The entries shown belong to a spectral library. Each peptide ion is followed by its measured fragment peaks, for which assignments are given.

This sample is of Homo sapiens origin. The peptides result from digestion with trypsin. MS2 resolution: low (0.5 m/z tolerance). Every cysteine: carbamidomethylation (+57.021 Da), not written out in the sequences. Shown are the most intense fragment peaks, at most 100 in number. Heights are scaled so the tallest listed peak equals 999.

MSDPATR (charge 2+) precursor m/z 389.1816
101.12 100
102.05 21
103.76 21
104.09 660
105.10 55
112.10 18
115.12 17
116.10 69
117.07 18
120.12 16
129.16 102
130.11 54
133.05 29
143.09 15
146.08 184
147.06 58
157.15 22 y1-H2O
158.06 32 y1-NH3
171.06 20
173.10 20
174.06 16
175.14 241 y1
176.09 17
181.10 23
184.99 14
189.17 24
191.10 203 a2
192.08 17
196.06 16
197.09 45
198.08 18
201.14 16
214.15 19
215.17 32
216.10 117
217.12 18
219.08 58 b2
224.14 15
226.09 19
229.14 30
230.11 18
240.10 19
241.06 14
242.15 15
243.09 17
257.16 34
258.16 49 y2-H2O
259.05 17
269.13 17
271.17 83 y5-H2O 2+
271.68 33
276.08 43 y2
283.17 46
284.15 15
286.16 19
288.25 103
289.16 15
291.66 48
292.16 22
300.14 15
301.16 95
302.18 19
306.17 14
312.10 22
318.19 140
319.15 22
329.15 87 y3-H2O
330.12 23
347.14 15
368.16 19
385.25 13
396.09 15
403.22 26 a4
414.18 61
415.11 13
431.23 312 b4
432.16 76 b4 isotope
472.10 13
502.27 22 b5
524.15 22
525.15 13
541.25 47 y5-H2O
542.25 146 y5-NH3
543.14 36 y5-NH3 isotope
559.24 346 y5
560.18 94 y5 isotope
593.21 13
599.31 17
611.26 27
612.17 19
616.25 13
617.25 28
628.22 59
629.26 85 y6-NH3
630.24 26 y6-NH3 isotope
646.26 999 y6
647.25 341 y6 isotope
656.28 63
657.22 23
663.15 14
Assignment confidence: 98%